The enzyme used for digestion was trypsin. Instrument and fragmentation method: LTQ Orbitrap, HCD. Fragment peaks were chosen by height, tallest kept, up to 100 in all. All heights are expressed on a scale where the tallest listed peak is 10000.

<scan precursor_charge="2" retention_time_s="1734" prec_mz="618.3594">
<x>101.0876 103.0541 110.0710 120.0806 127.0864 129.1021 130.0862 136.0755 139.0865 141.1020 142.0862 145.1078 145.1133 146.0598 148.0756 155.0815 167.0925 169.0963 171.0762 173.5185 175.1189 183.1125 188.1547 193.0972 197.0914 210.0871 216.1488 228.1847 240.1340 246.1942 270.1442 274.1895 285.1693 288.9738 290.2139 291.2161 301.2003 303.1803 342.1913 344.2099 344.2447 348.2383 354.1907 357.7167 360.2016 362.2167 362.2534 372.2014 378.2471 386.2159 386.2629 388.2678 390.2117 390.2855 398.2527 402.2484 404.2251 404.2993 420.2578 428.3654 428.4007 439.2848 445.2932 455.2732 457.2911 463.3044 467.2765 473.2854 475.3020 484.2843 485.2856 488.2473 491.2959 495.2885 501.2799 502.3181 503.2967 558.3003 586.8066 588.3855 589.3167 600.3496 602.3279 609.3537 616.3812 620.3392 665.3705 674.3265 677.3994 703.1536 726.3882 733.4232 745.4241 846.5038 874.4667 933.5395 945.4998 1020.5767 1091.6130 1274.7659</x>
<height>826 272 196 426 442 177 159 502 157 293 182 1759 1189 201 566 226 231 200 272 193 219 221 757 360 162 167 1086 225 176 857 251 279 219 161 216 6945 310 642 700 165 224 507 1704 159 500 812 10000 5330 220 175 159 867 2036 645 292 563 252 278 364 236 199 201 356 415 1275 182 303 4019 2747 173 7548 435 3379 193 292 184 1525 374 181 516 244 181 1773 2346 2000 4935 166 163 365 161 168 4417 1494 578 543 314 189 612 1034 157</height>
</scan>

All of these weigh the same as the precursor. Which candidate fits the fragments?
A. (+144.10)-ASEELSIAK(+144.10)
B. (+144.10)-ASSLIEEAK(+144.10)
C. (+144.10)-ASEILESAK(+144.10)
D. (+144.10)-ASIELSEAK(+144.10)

Answer: B, (+144.10)-ASSLIEEAK(+144.10).

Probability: 99%
Fragment ions:
188.1547  a1
216.1488  b1
274.1895  y1-NH3
285.1693  b2-H2O
291.2161  y1
303.1803  b2
344.2447  y2-H2O
362.2167  a3
362.2534  y2
372.2014  b3-H2O
390.2117  b3
467.2765  y7(2+)
473.2854  y3-H2O
475.3020  a4
485.2856  b4-H2O
491.2959  y3
503.2967  b4
588.3855  a5
602.3279  y4-H2O
609.3537  precursor-H2O(2+)
616.3812  b5
620.3392  y4
733.4232  y5
745.4241  b6
846.5038  y6
874.4667  b7
933.5395  y7
945.4998  b8
1020.5767  y8